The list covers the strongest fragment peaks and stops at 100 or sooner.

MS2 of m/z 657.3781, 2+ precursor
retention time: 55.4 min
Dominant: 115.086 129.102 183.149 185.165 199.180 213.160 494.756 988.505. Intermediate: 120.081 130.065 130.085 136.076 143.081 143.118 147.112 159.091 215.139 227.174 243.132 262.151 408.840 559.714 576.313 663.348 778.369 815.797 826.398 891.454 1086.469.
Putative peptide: VIIPIDSPQFGK, 99%
Modified residues: none
Calculated monoisotopic mass: 1312.7391 Da
Error: +1.9 ppm
Backbone bonds with an ion: 7 of 11
Source protein: Phosphatidylserine decarboxylase proenzyme 2 (PSD2, P53037)
Location: 994-1005
Organism: Saccharomyces cerevisiae
Annotation: 120.081 immonium F, 129.102 y1-H2O, 130.085 y1-NH3, 147.112 y1, 185.165 a2, 199.180 int. II-CO, 213.160 b2, 227.174 int. II, 494.756 y9²⁺, 576.313 y5, 663.348 y6, 778.369 y7, 891.454 y8, 988.505 y9

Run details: The sample under study is from Saccharomyces cerevisiae. The sample: strain: BY4741; material: cells; genotype: NAT3-protein A tagged; treatment: bait Nat3p (NatB); extract: IgG affinity purification of translating ribosomes (sel-TRAP). Enzyme used for proteolysis: trypsin. Fragmentation was carried out by HCD, with Q Exactive as the instrument.